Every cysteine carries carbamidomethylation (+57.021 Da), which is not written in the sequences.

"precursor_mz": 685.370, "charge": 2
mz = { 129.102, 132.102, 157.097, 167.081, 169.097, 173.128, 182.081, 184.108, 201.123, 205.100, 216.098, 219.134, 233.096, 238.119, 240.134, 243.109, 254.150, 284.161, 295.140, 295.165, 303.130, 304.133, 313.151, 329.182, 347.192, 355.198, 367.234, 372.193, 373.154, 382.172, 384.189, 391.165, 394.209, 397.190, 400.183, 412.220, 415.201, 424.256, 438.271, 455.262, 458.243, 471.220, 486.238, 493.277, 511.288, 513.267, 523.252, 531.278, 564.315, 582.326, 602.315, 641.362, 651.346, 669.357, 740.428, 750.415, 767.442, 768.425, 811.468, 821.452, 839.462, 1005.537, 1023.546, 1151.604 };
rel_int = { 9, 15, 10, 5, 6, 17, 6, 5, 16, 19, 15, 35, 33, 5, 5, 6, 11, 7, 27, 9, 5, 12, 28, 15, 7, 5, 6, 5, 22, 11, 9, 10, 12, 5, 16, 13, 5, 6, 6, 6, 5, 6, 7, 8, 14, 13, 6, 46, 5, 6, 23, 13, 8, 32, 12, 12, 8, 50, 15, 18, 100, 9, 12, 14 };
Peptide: KESGPGLVAPSQSL [probable]
Mods: none; Elemental formula: C59H100N16O21; Explained intensity: 65%; Backbone bonds with an ion: 6 of 13; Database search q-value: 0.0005; Measured neutral mass: 1368.725 Da; Stretches of unproven order: K1-L7, P10-S11
Peak labels:
mz,ion
132.10,y1
169.10,int(AP)
201.12,y2-H2O
216.10,int(SQ)
219.13,y2
240.13,b2-H2O
295.14,int(PSQ-H2O)
303.13,int(SQS)
313.15,int(PSQ)
329.18,y3-H2O
347.19,y3
355.20,int(VAPS)
367.23,int(PGLV)
384.19,b4-H2O
400.18,int(PSQS)
438.27,int(PGLVA)
513.27,y5-H2O
531.28,y5
602.32,y6
641.36,a7
651.35,b7-H2O
669.36,b7
740.43,a8
750.42,b8-H2O
768.43,b8
811.47,a9
821.45,b9-H2O
839.46,b9
1005.54,b11-H2O
1023.55,b11
1151.60,b12

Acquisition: The sample was prepared from Caenorhabditis elegans. Conditions of this sample: strain: syp-4::ha(ie29); gfp::cosa-1(meIs8); genotype: HA-tagged SYP-4, GFP-tagged COSA-1; material: meiotic nuclei from germline; time: young adult (48 hours after L1); medium: peptone-enriched nematode growth medium with E. coli OP50; treatment: bait: anti-HA antibody (SYP-4::HA); extract: anti-HA immunoprecipitation, in-gel digestion. Digestion: chymotrypsin.